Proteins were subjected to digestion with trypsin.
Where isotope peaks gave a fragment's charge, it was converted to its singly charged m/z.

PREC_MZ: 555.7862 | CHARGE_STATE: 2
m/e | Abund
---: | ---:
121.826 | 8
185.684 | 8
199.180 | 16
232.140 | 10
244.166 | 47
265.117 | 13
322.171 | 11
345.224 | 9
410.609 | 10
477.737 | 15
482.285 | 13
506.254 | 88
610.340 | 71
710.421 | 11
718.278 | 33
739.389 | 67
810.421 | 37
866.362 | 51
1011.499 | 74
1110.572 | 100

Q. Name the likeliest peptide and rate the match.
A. VGGSAEGAHLGR
Confidence: near certain

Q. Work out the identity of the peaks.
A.
y2 232.140
y3 345.224
y10++ 477.737
y4 482.285
y11++ 506.254
y6 610.340
y7 739.389
y8 810.421
y11 1011.499

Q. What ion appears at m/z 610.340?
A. The peak at m/z 610.340 is the ion y6, which here means the last 6 residues (GAHLGR), charge 1+.

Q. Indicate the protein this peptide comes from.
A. Aryl hydrocarbon receptor nuclear translocator homolog (LOC118279466, A0A2H1WWN2, Spodoptera frugiperda), residues 232 to 243 (not unique: other genes encoding it, 1).

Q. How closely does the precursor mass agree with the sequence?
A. The m/z should be 555.7862 in theory, so the error is +0.1 ppm.